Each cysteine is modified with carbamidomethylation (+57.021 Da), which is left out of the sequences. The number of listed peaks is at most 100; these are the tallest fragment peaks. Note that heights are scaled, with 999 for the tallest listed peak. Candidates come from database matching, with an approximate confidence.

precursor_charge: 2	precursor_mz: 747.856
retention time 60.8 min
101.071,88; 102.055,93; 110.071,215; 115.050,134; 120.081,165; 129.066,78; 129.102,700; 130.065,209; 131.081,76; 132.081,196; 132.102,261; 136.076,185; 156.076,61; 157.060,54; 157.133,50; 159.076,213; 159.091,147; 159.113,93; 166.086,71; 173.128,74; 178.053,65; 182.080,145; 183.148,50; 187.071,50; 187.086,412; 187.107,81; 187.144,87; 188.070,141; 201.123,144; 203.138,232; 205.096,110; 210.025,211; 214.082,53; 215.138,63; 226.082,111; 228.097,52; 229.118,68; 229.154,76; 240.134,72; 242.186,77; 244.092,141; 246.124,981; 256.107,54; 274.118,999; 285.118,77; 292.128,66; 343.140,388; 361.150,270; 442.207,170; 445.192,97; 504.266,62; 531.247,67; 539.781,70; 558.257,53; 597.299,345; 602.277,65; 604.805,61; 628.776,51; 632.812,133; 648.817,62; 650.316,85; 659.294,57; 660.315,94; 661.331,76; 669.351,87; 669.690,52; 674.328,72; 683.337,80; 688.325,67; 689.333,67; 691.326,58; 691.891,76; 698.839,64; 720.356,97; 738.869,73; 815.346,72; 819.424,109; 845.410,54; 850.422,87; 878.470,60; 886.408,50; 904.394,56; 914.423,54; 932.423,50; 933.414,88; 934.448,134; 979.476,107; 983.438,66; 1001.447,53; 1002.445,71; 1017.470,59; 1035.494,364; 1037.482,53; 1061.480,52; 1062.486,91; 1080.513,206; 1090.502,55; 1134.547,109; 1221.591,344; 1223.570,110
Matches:
1. SWSVTDKEGAGSSAL (prob. 99%)
Calculated monoisotopic mass: 1493.6998 Da
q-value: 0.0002
Protein match: Spermatid perinuclear RNA-binding protein (STRBP, Q96SI9)
Position in protein: 341-355
Precursor neutral mass: 1493.697 Da
Order not shown by the fragments: S1-W2, E8-A10, G11-S13
Peak identities: [(102.055, "imm(E)"), (132.102, "y(1)"), (159.091, "imm(W)"), (203.138, "y(2)"), (246.124, "a(2)"), (256.107, "b(2)-H2O"), (274.118, "b(2)"), (343.140, "b(3)-H2O"), (361.150, "b(3)"), (442.207, "b(4)-H2O"), (531.247, "b(10)(2+)"), (691.326, "y(8)"), (819.424, "y(9)"), (934.448, "y(10)"), (1035.494, "y(11)"), (1061.480, "b(10)"), (1221.591, "y(13)")]

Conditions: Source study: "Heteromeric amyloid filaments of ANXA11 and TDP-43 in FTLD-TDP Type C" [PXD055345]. Biological source: Homo sapiens. Recorded for this sample: material: prefrontal cortex, sarkosyl-insoluble filament extract; clinical group: FTLD-TDP type C; extract: sarkosyl-insoluble, chymotrypsin digest; fraction: 1. Peptides were generated by digestion with chymotrypsin. Acquired on Q Exactive Plus with HCD.